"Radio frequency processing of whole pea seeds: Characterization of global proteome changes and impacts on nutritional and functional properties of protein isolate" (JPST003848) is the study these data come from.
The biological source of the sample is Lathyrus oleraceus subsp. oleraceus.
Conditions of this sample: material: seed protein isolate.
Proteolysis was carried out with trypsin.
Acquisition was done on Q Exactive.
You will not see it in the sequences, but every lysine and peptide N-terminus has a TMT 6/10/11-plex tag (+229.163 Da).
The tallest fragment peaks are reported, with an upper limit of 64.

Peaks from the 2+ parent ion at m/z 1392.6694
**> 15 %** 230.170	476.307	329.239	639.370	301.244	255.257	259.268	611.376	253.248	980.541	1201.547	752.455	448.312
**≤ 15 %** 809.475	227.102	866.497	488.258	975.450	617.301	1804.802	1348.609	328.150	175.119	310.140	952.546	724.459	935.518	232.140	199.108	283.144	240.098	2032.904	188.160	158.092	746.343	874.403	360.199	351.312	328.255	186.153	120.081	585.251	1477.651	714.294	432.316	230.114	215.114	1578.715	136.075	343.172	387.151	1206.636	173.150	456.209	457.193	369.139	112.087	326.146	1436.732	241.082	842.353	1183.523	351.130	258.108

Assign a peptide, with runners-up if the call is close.
1. VFYLGGNPETEFPETQEEQQGR (high, 99%)

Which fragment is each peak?
immonium R-NH3 = 112.087 | immonium F = 120.081 | immonium Y = 136.075 | y1-NH3 = 158.092 | y1 = 175.119 | int PE-CO = 199.108 | y2-NH3 = 215.114 | int PE = 227.102 | int TQ = 230.114 | whole tag = 230.170 | y2 = 232.140 | int QE-H2O = 240.098 | int QE = 258.108 | a1 = 301.244 | int PET-H2O = 310.140 | int GGNP = 326.146 | int PET = 328.150 | b1 = 329.239 | y3-NH3 = 343.172 | y3 = 360.199 | int QEE-H2O = 369.139 | int QEE = 387.151 | a2 = 448.312 | int PETQ = 456.209 | int PETE = 457.193 | b2 = 476.307 | y4 = 488.258 | int PETQE = 585.251 | a3 = 611.376 | y5 = 617.301 | b3 = 639.370 | int PETQEE = 714.294 | a4 = 724.459 | y6 = 746.343 | b4 = 752.455 | b5 = 809.475 | b6 = 866.497 | y7 = 874.403 | a7 = 952.546 | y8 = 975.450 | b7 = 980.541 | y10 = 1201.547 | b9 = 1206.636 | y11 = 1348.609 | b11 = 1436.732 | y12 = 1477.651 | y13 = 1578.715 | y15 = 1804.802

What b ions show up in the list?
b1, b2, b3, b4, b5, b6, b7, b9 and b11.

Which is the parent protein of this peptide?
Legumin J (LEGJ, P05692, Pisum sativum), residues 184 to 205; it is shared, with other genes numbering 4.

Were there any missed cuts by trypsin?
No, none.